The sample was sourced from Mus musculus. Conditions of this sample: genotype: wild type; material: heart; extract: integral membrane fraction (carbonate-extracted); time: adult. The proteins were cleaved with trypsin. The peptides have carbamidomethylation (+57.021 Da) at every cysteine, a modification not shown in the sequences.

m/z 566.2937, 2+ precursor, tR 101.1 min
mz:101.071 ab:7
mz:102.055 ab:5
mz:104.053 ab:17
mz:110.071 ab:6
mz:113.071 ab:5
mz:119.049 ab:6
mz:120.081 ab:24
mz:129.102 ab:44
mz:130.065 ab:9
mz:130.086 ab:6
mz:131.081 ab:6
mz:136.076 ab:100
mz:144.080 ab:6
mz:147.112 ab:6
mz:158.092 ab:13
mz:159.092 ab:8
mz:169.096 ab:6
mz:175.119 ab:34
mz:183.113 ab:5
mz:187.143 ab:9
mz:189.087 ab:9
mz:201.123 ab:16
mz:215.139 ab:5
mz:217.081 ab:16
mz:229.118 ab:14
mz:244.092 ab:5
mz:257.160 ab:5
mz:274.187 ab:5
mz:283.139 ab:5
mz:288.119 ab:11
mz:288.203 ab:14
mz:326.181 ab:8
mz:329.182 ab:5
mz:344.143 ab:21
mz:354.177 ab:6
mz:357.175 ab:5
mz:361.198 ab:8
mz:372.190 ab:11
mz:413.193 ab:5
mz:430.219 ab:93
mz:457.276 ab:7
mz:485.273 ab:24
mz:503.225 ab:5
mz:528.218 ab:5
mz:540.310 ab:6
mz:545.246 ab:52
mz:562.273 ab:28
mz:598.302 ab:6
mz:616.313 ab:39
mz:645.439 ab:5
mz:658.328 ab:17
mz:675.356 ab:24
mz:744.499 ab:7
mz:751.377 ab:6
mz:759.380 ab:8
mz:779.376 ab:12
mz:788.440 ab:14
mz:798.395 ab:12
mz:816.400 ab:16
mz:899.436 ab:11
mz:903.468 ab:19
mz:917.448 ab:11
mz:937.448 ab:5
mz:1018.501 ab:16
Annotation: 175.119 = y1+; 562.273 = y4+; 675.356 = y5+; 788.440 = y6+; 903.468 = y7+; 1018.501 = y8+; 229.118 = b2+; 344.143 = b3+; 158.092 = y1-NH3+; 430.219 = y3-H2O+; 545.246 = y4-NH3+; 658.328 = y5-NH3+; 201.123 = a2+; 159.092 = imm W
Best candidate: LDDLINW[Oxidation]AR
Conf.: 0.70
Measured neutral mass: 1130.573 Da